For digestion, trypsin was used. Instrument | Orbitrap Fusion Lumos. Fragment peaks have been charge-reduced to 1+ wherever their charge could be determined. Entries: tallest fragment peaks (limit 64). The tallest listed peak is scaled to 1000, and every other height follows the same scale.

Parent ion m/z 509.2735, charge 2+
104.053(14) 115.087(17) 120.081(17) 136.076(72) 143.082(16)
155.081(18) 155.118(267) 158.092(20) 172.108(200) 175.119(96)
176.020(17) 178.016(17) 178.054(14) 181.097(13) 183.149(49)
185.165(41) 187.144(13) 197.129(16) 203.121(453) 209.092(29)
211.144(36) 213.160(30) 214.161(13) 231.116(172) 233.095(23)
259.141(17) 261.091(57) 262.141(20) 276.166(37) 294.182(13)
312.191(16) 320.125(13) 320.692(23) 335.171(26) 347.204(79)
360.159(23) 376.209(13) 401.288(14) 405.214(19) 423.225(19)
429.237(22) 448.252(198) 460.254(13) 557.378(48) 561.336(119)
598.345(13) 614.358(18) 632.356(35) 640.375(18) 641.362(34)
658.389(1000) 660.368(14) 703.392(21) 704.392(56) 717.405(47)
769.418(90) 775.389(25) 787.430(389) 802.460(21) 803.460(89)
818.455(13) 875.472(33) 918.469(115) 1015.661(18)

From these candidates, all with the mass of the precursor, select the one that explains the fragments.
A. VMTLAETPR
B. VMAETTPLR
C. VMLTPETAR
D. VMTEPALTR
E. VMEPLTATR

E, sequence VMEPLTATR. Matched b and y ions stand at 4 for A, 5 for B, 5 for C, 5 for D and 10 for E.

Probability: 0.99
What each peak is: [(658.39, "y6"), (203.12, "a2"), (787.43, "y7"), (448.25, "y4"), (231.12, "b2"), (561.34, "y5"), (918.47, "y8"), (175.12, "y1"), (769.42, "y7-H2O"), (347.20, "y3"), (261.09, "internal ME"), (183.15, "internal PL-CO"), (276.17, "y2"), (211.14, "internal PL"), (641.36, "y6-NH3"), (320.69, "y6-H2O(2+)"), (233.10, "internal ME-CO"), (360.16, "b3"), (158.09, "y1-NH3"), (640.38, "y6-H2O"), (259.14, "y2-NH3"), (312.19, "internal PLT"), (104.05, "imm. M"), (294.18, "internal PLT-H2O")]